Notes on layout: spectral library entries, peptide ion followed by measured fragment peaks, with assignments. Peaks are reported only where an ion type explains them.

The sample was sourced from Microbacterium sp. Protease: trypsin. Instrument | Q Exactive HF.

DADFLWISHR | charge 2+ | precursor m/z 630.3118
pk 88.0401 2 a1
pk 110.0719 5 imm. H
pk 120.0811 34 imm. F
pk 159.0765 35 a2
pk 159.0919 7 imm. W
pk 175.1193 32 y1
pk 187.0716 40 b2
pk 225.0982 2 internal SH
pk 233.1642 9 internal FL-CO
pk 235.1077 12 internal DF-CO
pk 261.1589 3 internal FL
pk 263.1035 11 internal DF
pk 272.1739 2 internal LW-CO
pk 284.0878 2 b3-H2O
pk 295.1521 2 y2-NH3
pk 300.1693 2 internal LW
pk 302.0984 77 b3
pk 312.1780 7 y2
pk 334.1405 3 internal ADF
pk 376.1870 7 internal DFL
pk 382.1841 5 y3-NH3
pk 399.2102 34 y3
pk 421.1710 11 a4
pk 449.1668 16 b4
pk 512.2946 45 y4
pk 534.2603 3 a5
pk 562.2532 9 b5
pk 680.3685 2 y5-H2O
pk 681.3445 2 y5-NH3
pk 698.3738 100 y5
pk 748.3290 2 b6
pk 811.4578 49 y6
pk 958.5298 15 y7
pk 1073.5543 15 y8
Certainty: confident

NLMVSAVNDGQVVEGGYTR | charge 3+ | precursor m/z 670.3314
pk 143.1178 4 internal AV-CO
pk 158.0914 7 y1-NH3
pk 159.0764 4 internal SA
pk 169.0970 3 internal VS-H2O
pk 171.1122 7 internal AV
pk 171.1489 17 internal VV-CO
pk 173.0554 3 internal DG
pk 175.1192 25 y1
pk 186.0866 14 internal GQ
pk 187.1075 4 internal VS
pk 199.1445 8 internal VV
pk 200.1395 100 a2
pk 201.1231 11 internal VE-CO
pk 203.1209 10 internal MV-CO
pk 214.1193 10 internal VN
pk 228.1344 60 b2
pk 229.1181 9 internal VE
pk 230.0773 17 internal ND
pk 231.1157 8 internal MV
pk 240.1346 9 internal VSA-H2O
pk 258.1444 10 internal VSA
pk 259.1401 10 y2-NH3
pk 276.1669 10 y2
pk 285.1554 4 internal AVN
pk 300.1377 8 internal MVS-H2O
pk 301.1133 7 internal DGQ
pk 318.1464 3 internal MVS
pk 329.1446 4 internal VND
pk 331.1807 10 a3
pk 342.1489 4 b3-NH3
pk 359.1752 57 b3
pk 415.1566 8 internal NDGQ
pk 458.2415 13 b4
pk 496.2494 11 y4
pk 553.2727 85 y5
pk 598.3031 8 b6-H2O
pk 616.3145 9 b6
pk 664.3108 9 y6-H2O
pk 682.3148 83 y6
pk 715.3827 8 b7
pk 781.3837 91 y7
pk 880.4523 44 y8
pk 1065.5319 11 y10
pk 1180.5488 4 y11
pk 1294.6046 11 y12
Certainty: confident

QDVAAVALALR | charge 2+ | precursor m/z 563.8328
pk 84.0449 21 imm. Q-NH3
pk 86.0971 83 imm. L/I
pk 101.0715 22 a1
pk 112.0874 5 imm. R-NH3
pk 143.1176 8 internal VA-CO
pk 158.0926 5 y1-NH3
pk 171.1133 9 internal VA
pk 175.1192 40 y1
pk 216.0981 6 a2
pk 226.0822 52 b2-H2O
pk 227.0655 19 b2-NH3
pk 242.1500 8 internal VAA
pk 244.0925 50 b2
pk 288.2011 5 y2
pk 325.1510 19 b3-H2O
pk 326.1346 35 b3-NH3
pk 343.1614 28 b3
pk 359.2406 15 y3
pk 396.1883 22 b4-H2O
pk 397.1718 37 b4-NH3
pk 467.2279 7 b5-H2O
pk 468.2095 22 b5-NH3
pk 472.3253 19 y4
pk 543.3632 86 y5
pk 642.4287 53 y6
pk 713.4673 79 y7
pk 784.5052 100 y8
pk 883.5721 41 y9
pk 998.5988 19 y10
Certainty: confident

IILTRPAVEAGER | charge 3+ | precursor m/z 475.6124
pk 102.0553 12 imm. E
pk 112.0871 8 imm. R-NH3
pk 157.1091 4 y1-H2O
pk 158.0929 11 y1-NH3
pk 175.1190 63 y1
pk 199.1805 100 a2
pk 227.1754 22 b2
pk 258.1088 3 internal EAG
pk 371.2399 9 internal LTR
pk 432.2212 17 y4
pk 561.2624 8 y5
pk 599.8305 23 y11²⁺
pk 656.3712 3 y12²⁺
pk 828.4262 25 y8
Certainty: confident